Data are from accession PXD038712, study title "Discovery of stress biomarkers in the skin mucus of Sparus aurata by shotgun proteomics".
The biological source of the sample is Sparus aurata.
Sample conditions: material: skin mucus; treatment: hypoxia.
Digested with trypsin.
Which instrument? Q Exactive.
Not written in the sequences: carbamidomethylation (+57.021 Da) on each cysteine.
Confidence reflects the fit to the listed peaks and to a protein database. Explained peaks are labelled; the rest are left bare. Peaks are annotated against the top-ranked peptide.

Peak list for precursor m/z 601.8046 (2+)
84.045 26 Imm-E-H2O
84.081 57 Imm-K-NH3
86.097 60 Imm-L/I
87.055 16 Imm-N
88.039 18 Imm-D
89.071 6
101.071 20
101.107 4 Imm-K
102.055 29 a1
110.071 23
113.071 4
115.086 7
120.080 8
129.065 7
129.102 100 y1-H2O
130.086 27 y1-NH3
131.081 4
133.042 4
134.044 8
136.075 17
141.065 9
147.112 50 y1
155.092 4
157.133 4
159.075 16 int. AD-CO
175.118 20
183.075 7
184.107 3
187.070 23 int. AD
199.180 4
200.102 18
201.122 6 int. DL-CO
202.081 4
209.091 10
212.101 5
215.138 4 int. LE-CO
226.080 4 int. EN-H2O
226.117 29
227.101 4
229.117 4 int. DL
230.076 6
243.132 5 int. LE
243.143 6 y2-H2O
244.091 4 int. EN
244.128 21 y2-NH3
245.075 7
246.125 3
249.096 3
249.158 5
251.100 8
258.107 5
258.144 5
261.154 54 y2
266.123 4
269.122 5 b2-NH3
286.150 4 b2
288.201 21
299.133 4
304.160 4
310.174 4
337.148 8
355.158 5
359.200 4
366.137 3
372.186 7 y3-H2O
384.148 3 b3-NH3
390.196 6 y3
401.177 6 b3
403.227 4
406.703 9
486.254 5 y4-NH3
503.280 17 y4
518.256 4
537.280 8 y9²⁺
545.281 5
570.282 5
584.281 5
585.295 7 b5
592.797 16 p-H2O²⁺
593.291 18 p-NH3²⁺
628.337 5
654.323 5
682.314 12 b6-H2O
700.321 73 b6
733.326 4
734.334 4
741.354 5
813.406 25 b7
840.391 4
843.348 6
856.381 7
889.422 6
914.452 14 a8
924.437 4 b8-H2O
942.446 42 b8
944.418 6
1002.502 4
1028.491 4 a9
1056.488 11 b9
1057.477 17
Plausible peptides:
1. ERDLADLENK | confident
Precursor mass error: +0.6 ppm
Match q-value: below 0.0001
From protein: Envoplakin a (evpla, A0A671YGU6)
Location: 942-951
Organism: Sparus aurata
Precursor neutral mass: 1201.595 Da